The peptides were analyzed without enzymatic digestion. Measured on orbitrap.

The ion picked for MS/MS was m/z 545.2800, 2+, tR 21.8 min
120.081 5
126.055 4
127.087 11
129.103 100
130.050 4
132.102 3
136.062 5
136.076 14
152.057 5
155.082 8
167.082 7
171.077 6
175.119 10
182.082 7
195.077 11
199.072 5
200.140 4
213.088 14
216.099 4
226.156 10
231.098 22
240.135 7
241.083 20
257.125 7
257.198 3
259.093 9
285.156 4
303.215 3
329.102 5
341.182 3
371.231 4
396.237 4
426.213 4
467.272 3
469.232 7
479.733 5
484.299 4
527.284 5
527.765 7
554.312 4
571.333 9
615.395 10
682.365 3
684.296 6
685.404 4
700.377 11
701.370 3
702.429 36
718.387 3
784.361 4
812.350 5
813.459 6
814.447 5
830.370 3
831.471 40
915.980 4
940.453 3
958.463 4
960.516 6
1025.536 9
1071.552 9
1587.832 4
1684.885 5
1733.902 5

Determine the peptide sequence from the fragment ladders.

With a charge of 2+, the precursor at m/z 545.2800 amounts to 1088.545 Da as a neutral molecule.

Here is the y series, read from the C-terminus and starting from water plus a proton (19.018):
y1 132.102: +113.084 = L/I
y 615.395: +483.293 = a gap (residues unknown)
y 702.429: +87.034 = S
y 831.471: +129.042 = E
y 960.516: +129.045 = E
MH+ exceeds the last y ion by 129.04, corresponding to E

The b ions, taken from the N-terminus, build up from a proton (1.007):
b2 259.093: +258.086 = possibly E + E
b 830.370: +571.277 = a gap (residues unknown)
b 958.463: +128.093 = K
From the last b ion to the whole peptide (MH+ - H2O): 113.08 = L/I

From b 830.370, y 615.395 and the neutral mass: 355.21 = a gap (residues unknown)

Putting the steps together: EEES<gap 355.21>KL. This is not a full sequence. Mass does not tell L from I, so L stands for either.

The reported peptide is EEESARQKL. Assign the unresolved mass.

- ARQ: calculated 355.197, observed 355.21
Peptide mass: 1088.546 Da (calculated).

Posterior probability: 99%
Matched peaks:
y1+	132.102
y5+	615.395
y6+	702.429
y7+	831.471
y8+	960.516
b2+	259.093
b7+	830.370
b8+	958.463
b8++	479.733
y3-NH3+	371.231
y6-NH3+	685.404
y7-H2O+	813.459
y7-NH3+	814.447
b2-H2O+	241.083
b6-H2O+	684.296
b7-H2O+	812.350
b8-H2O+	940.453
a2+	231.098
internal-ARQK	484.299